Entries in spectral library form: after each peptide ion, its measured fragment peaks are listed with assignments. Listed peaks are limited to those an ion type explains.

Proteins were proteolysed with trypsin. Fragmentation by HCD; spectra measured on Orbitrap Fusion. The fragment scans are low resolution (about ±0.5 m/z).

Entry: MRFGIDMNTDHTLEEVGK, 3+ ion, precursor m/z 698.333
'120.16' '28' (Imm-F)
'129.12' '56' (y1-H2O+)
'147.07' '26' (y1+)
'186.16' '21' (y2-H2O+)
'204.16' '57' (y2+)
'271.18' '10' (b2-NH3+)
'288.25' '10' (b2+)
'303.19' '23' (y3+)
'456.82' '28' (y8++)
'561.29' '17' (y5+)
'565.22' '28' (y10++)
'687.15' '40' (y12++)
'692.60' '100' (p-H2O+++)
'710.38' '21' (b12++)
'720.28' '42' (b6+)
'757.87' '19' (b13-H2O++)
'767.00' '26' (b13++)
'775.37' '25' (y7+)
'831.45' '42' (b14++)
'895.97' '73' (b15++)
'912.45' '13' (y8+)
'945.57' '20' (b16++)
'965.43' '17' (b8+)
'1027.52' '11' (y9+)
'1066.50' '9' (b9+)
'1128.58' '9' (y10+)
'1129.61' '7' (y10+ isotope)
'1181.42' '33' (b10+)
'1182.46' '15' (b10+ isotope)
Confidence: almost certain, 99%

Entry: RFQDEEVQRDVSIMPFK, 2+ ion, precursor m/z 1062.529
'147.16' '5' (y1+)
'391.17' '21' (y3+)
'392.24' '5' (y3+ isotope)
'522.21' '6' (y4+)
'547.20' '52' (b4+)
'548.16' '17' (b4+ isotope)
'652.54' '12' (b10++)
'676.39' '7' (b5+)
'788.47' '10' (b6-NH3+)
'805.42' '8' (b6+)
'821.46' '13' (y7+)
'822.44' '7' (y7+ isotope)
'867.66' '24' (b14++)
'1032.63' '13' (b8+)
'1053.84' '100' (p-H2O++)
'1303.64' '15' (b10+)
'1304.67' '8' (b10+ isotope)
'1577.77' '19' (y13+)
'1578.77' '21' (y13+ isotope)
'1584.74' '13' (b13-H2O+)
'1585.71' '20' (b13-NH3+)
'1586.75' '6' (b13-NH3+ isotope)
Confidence: almost certain, 99%

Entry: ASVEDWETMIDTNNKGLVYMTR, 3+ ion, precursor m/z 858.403
'136.15' '35' (Imm-Y)
'175.07' '30' (y1+)
'369.21' '19' (b4-H2O+)
'387.16' '17' (b4+)
'502.11' '20' (b5+)
'541.35' '18' (y9++)
'570.26' '30' (y4+)
'648.64' '19' (y11++)
'669.29' '20' (y5+)
'706.50' '29' (y12++)
'763.07' '26' (y13++)
'828.53' '41' (y14++)
'839.36' '36' (y7+)
'879.00' '93' (y15++)
'918.26' '36' (b8+)
'934.62' '26' (y16-H2O++)
'943.58' '72' (y16++)
'1036.68' '100' (y17++)
'1094.17' '93' (y18++)
'1149.77' '33' (b20++)
'1158.68' '83' (y19++)
'1251.61' '19' (y21++)
'1411.57' '30' (y12+)
'1412.48' '26' (y12+ isotope)
'1524.78' '16' (y13+)
Confidence: almost certain, 99%